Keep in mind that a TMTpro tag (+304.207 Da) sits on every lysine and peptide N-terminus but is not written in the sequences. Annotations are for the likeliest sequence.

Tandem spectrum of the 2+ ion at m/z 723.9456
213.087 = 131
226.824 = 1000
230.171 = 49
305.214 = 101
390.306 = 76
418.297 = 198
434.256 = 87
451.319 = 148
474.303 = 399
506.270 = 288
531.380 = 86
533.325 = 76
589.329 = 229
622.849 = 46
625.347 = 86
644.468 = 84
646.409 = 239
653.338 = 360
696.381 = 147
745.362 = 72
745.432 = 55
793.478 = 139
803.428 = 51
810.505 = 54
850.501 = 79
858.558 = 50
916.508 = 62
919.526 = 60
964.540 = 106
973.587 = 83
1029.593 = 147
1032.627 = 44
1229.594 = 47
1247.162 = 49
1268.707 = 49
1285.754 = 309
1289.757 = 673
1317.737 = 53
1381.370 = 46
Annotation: 474.303 (y(4)) | 589.329 (y(5) +D) | 803.428 (y(7) +VD) | 916.508 (y(8) +L) | 1029.593 (y(9) +L) | 418.297 (b(1) +I) | 531.380 (b(2) +L) | 644.468 (b(3) +L) | 858.558 (b(5) +VD) | 973.587 (b(6) +D) | 390.306 (a(1)) | 305.214 (whole tag)
Proposed peptide: ILLVDDSIVR
Confidence: very strong, 99%
Modified residues: only the fixed ones; Elemental formula: C59[13C]7H116N14[15N]2O19; Calculated mass: 1445.8778 Da; Mass error: -0.8 ppm; Explained intensity: 26%; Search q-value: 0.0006; Measured neutral mass: 1445.877 Da

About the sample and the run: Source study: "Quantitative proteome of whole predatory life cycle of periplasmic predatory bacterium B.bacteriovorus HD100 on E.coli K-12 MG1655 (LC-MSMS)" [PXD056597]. Origin (species): Bdellovibrio bacteriovorus HD100. Experimental condition: strain: HD100 and K-12 MG1655; material: cell pellet; genotype: wild type; medium: Ca/HEPES buffer. The peptides come from proteins digested with trypsin. Acquired on Orbitrap Fusion Lumos.